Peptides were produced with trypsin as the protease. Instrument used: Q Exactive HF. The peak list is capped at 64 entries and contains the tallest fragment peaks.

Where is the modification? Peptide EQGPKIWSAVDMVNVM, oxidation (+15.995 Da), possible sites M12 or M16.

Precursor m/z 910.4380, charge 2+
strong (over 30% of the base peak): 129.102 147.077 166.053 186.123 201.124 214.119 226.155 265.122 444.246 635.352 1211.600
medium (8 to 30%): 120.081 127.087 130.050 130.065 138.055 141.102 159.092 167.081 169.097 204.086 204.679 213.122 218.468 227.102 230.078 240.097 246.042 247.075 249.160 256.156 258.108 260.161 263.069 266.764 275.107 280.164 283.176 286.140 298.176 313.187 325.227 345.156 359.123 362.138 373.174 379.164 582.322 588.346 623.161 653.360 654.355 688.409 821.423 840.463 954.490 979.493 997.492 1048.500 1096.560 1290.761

What is seen for y1 at 166.053, y2 at 265.122 and y3 at 379.164 fits M16 and does not fit M12. The answer is M16, corresponding to EQGPKIWSAVDMVNVM[Oxidation].

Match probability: 99%
Annotated peaks: 159.092 -> W immonium, 166.053 -> y1, 201.124 -> y2-CH4SO, 240.097 -> b2-H2O, 258.108 -> b2, 265.122 -> y2, 283.176 -> internal GPK, 286.140 -> internal AVD, 313.187 -> internal VNV, 345.156 -> internal WSA, 362.138 -> y3-NH3, 373.174 -> internal SAVD, 379.164 -> y3, 635.352 -> b6-H2O, 653.360 -> b6, 821.423 -> b7-H2O, 979.493 -> b9-H2O, 1211.600 -> b11